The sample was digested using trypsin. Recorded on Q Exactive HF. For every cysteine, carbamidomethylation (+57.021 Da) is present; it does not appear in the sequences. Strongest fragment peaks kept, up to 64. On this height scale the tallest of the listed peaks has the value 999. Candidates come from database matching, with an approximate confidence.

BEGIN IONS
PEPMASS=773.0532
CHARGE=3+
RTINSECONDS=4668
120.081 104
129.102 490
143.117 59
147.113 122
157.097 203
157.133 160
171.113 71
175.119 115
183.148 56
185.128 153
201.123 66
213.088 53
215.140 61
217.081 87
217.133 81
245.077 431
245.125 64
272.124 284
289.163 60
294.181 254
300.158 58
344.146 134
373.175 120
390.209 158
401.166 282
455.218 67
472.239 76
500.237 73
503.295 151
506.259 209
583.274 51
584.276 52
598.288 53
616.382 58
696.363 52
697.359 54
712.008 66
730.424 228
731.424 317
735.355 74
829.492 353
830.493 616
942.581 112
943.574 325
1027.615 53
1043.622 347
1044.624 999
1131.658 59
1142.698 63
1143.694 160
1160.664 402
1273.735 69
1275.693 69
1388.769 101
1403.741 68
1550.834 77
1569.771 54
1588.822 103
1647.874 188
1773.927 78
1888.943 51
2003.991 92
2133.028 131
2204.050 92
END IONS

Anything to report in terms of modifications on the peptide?
None to report.

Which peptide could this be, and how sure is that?
IAEDDGKPRPAFSNALEPDFK, 99%

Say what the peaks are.
120.081: imm. F
129.102: y1-H2O
147.113: y1
157.133: a2
185.128: b2
245.125: y4-NH3(2+)
294.181: y2
506.259: y4
735.355: y20(3+)
1569.771: b15
1588.822: y14
1773.927: y16
1888.943: y17
2003.991: y18
2133.028: y19
2204.050: y20
Probable second peptide in the scan: GVDEVTIVNILTNR (2+), giving b2 157.097, y1 175.119, b3 272.124, y2 289.163, y3 390.209, b4 401.166, b5 500.237, y4 503.295, y5 616.382, y6 730.424, y7 829.492, y9 1043.622